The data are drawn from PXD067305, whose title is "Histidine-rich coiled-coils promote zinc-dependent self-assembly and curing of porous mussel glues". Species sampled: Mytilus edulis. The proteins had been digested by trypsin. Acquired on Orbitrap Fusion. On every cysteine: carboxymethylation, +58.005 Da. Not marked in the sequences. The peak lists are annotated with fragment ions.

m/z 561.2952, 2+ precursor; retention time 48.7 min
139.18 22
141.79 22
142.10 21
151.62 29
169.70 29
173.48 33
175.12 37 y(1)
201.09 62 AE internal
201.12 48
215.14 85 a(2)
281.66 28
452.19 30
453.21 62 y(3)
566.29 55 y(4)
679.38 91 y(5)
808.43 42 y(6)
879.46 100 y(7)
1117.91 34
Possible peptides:
* EIAEILYDR	0.99
Mods: none
Formula: C50H80N12O17
Mass error: -0.5 ppm
Explained intensity: 64%
Protein match: COL6A (MEDL_55985, A0A8S3UND7)
Position in protein: 217-225
Protein's organism: Mytilus edulis